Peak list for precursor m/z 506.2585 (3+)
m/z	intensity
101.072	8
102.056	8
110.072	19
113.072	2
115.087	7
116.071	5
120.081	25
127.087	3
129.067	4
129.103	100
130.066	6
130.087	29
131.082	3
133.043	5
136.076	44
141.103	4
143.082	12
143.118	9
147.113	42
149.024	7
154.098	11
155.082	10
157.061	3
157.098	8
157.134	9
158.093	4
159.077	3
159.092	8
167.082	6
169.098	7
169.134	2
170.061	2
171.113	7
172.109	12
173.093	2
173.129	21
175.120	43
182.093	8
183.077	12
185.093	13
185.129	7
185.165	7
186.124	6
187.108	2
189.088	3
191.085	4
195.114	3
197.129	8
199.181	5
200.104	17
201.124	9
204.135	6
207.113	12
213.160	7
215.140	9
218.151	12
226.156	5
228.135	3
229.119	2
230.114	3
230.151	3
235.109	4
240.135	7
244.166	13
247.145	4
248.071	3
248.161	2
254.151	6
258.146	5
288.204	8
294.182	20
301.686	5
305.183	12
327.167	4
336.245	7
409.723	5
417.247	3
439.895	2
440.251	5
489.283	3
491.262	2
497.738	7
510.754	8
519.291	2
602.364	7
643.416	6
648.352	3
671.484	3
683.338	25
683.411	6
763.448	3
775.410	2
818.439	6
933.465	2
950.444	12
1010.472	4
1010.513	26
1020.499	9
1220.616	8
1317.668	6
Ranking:
- QAPSISDSEGKEIR | confident, 99%
PTMs: none
Elemental formula: C62H105N19O25
Calculated monoisotopic mass: 1515.7529 Da
Explained intensity: 19%
Cleavages seen: 9 of 13
Protein: Ribosomal RNA-processing protein 8 (Rrp8, Q9DB85)
Position in protein: 100-113
Observed mass: 1515.754 Da
Ion assignments:
- 175.120: y1
- 200.104: b2
- 172.109: a2
- 183.077: b2-NH3
- 1020.499: y9
- 1220.616: y11
- 101.072: a1
- 182.093: b2-H2O
- 288.204: y2
- 510.754: y9^2+
- 102.056: Imm-E
- 602.364: y5
- 818.439: y7
- 1317.668: y12
- 409.723: y7^2+
- 301.686: y5^2+
- 158.093: y1-NH3
- 417.247: y3
- 933.465: y8
- 439.895: y12^3+

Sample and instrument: The sample derives from Mus musculus. Proteins were proteolysed with trypsin. MS used: Q Exactive HF. Processing: isotope clusters collapsed and converted to charge 1; other peaks left as measured.